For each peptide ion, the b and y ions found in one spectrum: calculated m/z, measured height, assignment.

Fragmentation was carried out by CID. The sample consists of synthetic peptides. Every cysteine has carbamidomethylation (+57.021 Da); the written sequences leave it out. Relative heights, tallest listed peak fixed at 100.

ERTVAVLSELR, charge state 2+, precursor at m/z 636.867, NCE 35
279.156	1	b5++
286.151	5	b2
288.203	49	y2
309.184	1	y5++
328.690	1	b6++
385.232	1	b7++
387.199	1	b3
394.237	1	y7++
417.246	1	y3
428.748	1	b8++
486.267	2	b4
493.269	1	b9++
494.295	1	y9++
504.278	5	y4
557.304	2	b5
572.346	100	y10++
617.362	11	y5
656.373	6	b6
716.430	8	y6
769.457	8	b7
787.467	14	y7
856.489	10	b8
886.536	8	y8
985.531	65	b9
987.583	25	y9
1098.615	10	b10
1143.684	1	y10

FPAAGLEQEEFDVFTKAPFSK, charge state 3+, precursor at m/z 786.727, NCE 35
234.145	3	y2
239.637	1	y4++
245.128	6	b2
275.155	1	y5++
316.166	10	b3
339.203	1	y6++
381.213	3	y3
387.203	10	b4
389.727	2	y7++
444.224	3	b5
463.261	12	y8++
478.266	32	y4
512.795	16	y9++
549.303	29	y5
557.308	10	b6
570.308	6	y10++
643.843	5	y11++
677.398	16	y6
686.351	9	b7
708.364	9	y12++
772.885	11	y13++
778.446	23	y7
814.409	7	b8
901.436	46	y15++
905.438	2	b16++
925.514	43	y8
943.452	10	b9
957.978	27	y16++
989.483	2	b18++
1022.007	100	y18++
1024.583	14	y9
1063.017	3	b19++
1072.495	21	b10
1106.533	20	b20++
1139.609	9	y10
1219.563	3	b11
1286.678	7	y11
1334.590	22	b12
1415.721	4	y12
1433.658	7	b13
1544.763	1	y13
1580.727	2	b14
1672.822	1	y14
1681.774	1	b15
1809.869	1	b16
1880.906	1	b17
1977.959	1	b18

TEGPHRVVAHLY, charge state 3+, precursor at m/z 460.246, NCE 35
182.081	13	y1
216.616	1	y3++
231.098	13	b2
252.134	1	y4++
261.619	1	b5++
288.119	1	b3
295.165	7	y2
301.668	1	y5++
339.670	2	b6++
385.172	2	b4
389.204	3	b7++
432.224	2	y3
438.738	3	b8++
474.257	1	b9++
503.261	4	y4
522.231	2	b5
546.309	7	y9++
599.328	100	b11++
602.330	4	y5
639.341	5	y11++
678.332	1	b6
701.398	1	y6
777.400	1	b7
857.499	1	y7
876.469	1	b8
947.506	1	b9
1084.565	1	b10

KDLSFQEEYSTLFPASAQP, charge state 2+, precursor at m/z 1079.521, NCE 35
315.166	1	y3
357.213	1	b3
402.198	1	y4
444.245	1	b4
473.235	1	y5
570.288	35	y6
591.314	2	b5
614.280	1	b10++
664.804	1	b11++
717.357	32	y7
719.372	3	b6
721.346	1	b12++
794.880	1	b13++
830.441	4	y8
843.406	1	b14++
848.415	6	b7
878.925	4	b15++
922.441	5	b16++
931.488	5	y9
957.960	6	b17++
977.457	11	b8
1018.520	8	y10
1021.989	66	b18++
1140.521	18	b9
1181.584	4	y11
1227.553	9	b10
1310.626	3	y12
1328.600	10	b11
1439.669	2	y13
1441.685	59	b12
1567.728	2	y14
1588.753	100	b13
1685.806	1	b14
1714.796	1	y15
1756.843	5	b15
1801.828	1	y16
1843.875	2	b16
1914.912	10	y17

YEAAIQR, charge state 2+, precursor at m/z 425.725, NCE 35
175.119	1	y1
244.153	1	y4++
279.672	1	y5++
293.113	50	b2
303.178	6	y2
344.193	1	y6++
364.150	12	b3
416.262	16	y3
435.187	3	b4
487.299	16	y4
548.271	3	b5
558.336	100	y5
676.330	1	b6
687.378	5	y6

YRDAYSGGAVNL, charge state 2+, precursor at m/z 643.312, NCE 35
246.145	27	y2
320.172	4	b2
345.213	8	y3
416.250	2	y4
435.199	2	b3
471.209	9	b9++
473.272	2	y5
506.236	16	b4
520.743	16	b10++
530.293	7	y6
577.765	46	b11++
617.325	15	y7
669.299	26	b5
756.331	15	b6
780.389	5	y8
813.353	7	b7
851.426	1	y9
870.374	7	b8
941.411	38	b9
966.453	3	y10
1040.480	100	b10
1122.554	1	y11
1154.522	1	b11